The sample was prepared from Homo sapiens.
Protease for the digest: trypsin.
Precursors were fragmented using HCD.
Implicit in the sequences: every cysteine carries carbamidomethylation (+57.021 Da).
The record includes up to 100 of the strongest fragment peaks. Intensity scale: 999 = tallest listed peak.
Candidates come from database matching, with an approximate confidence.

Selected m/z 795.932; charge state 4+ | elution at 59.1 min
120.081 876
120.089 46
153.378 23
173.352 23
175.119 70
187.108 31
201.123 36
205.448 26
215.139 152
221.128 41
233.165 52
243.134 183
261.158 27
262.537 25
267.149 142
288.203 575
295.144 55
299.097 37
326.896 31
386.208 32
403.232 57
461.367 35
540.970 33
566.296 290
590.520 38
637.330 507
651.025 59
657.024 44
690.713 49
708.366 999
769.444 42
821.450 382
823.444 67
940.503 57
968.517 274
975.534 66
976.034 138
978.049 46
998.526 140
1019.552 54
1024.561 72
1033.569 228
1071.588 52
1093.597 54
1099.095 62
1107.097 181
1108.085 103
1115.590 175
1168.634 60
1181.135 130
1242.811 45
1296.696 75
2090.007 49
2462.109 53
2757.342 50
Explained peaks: 120.081: imm(F); 175.119: y1; 187.108: int(SV); 215.139: a2; 233.165: int(FL-CO); 243.134: b2; 261.158: int(FL); 267.149: int(FF-CO); 288.203: y2; 295.144: int(FF); 386.208: y3-NH3; 403.232: y3; 566.296: y4; 637.330: y5; 708.366: y6; 769.444: b14²⁺; 821.450: y7; 940.503: b17²⁺; 968.517: y8; 998.526: b9; 1024.561: b19-H2O²⁺; 1033.569: b19²⁺; 1107.097: b20²⁺; 1115.590: y9; 1168.634: b11; 1296.696: b12
Ranked matches: {"LEEAASRLQGLQKLINDSVFFLAAYDLR": 0.99}
Modifications: none
Molecular formula: C144H230N38O43
Theoretical neutral mass: 3179.6979 Da
Share of listed intensity explained: 79%
Source protein: Tubulin-specific chaperone C (TBCC, Q15814)
Observed mass: 3179.699 Da